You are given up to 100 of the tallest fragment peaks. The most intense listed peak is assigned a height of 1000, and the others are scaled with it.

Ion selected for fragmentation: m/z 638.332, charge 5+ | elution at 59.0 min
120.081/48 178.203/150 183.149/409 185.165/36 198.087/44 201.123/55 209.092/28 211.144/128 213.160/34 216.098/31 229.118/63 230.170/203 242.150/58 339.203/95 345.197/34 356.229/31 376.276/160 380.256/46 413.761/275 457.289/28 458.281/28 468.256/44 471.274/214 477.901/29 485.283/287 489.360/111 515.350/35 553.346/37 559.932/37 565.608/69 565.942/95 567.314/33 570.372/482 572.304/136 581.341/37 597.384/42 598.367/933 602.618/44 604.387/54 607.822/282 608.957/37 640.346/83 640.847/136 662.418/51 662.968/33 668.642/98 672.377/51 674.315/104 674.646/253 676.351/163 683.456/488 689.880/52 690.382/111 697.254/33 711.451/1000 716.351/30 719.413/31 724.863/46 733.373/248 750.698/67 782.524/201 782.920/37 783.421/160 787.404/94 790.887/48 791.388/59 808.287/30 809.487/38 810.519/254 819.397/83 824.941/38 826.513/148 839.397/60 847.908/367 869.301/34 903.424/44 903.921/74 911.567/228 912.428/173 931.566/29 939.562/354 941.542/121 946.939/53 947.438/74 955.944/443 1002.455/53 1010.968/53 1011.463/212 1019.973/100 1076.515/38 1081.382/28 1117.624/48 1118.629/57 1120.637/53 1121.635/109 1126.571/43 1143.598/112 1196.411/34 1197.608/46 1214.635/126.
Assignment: RTVAGIIVEPIQSEGGDNHASDDFFRK[TMT6plex]
Est. probability: 0.99
Chemical formula: C136[13C]4H220N39[15N]O45
Bond coverage: 19 of 26
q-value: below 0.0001
Species: Mus musculus
Order not shown by the fragments: R1-G5, S21-D22, F24-R26
Matched peaks:
mz,ion
120.081,immonium F
183.149,int PI-CO
185.165,int IV-CO
198.087,int QS-H2O
201.123,int TV
211.144,int PI
213.160,int IV
216.098,int QS
229.118,int VE
230.170,tag ion
242.150,int IQ
339.203,int PIQ
356.229,b7++
376.276,y1
413.761,y4++
457.289,a5
468.256,b5-NH3
471.274,y5++
485.283,b5
515.350,y2-NH3
565.608,y13+++
565.942,y13+++ 13C
570.372,a6
572.304,y7++
581.341,b6-NH3
598.367,b6
607.822,y8++
662.418,y3-NH3
676.351,y9++
683.456,a7
711.451,b7
724.863,y10-NH3++
733.373,y10++
782.524,a8
790.887,y11++
791.388,y11++ 13C
809.487,y4-NH3
810.519,b8
819.397,y12++
826.513,y4
839.397,y13-NH3++
847.908,y13++
903.424,y14-H2O++
903.921,y14-NH3++
911.567,a9
912.428,y14++
939.562,b9
941.542,y5
946.939,y15-H2O++
947.438,y15-NH3++
955.944,y15++
1010.968,y16-H2O++
1011.463,y16-NH3++
1019.973,y16++
1076.515,y17++
1126.571,y7-NH3
1143.598,y7
1197.608,y8-NH3
1214.635,y8

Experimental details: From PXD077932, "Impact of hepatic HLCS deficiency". The sample was taken from Mus musculus. Digest: trypsin. Instrument and fragmentation method: Orbitrap Fusion Lumos, HCD.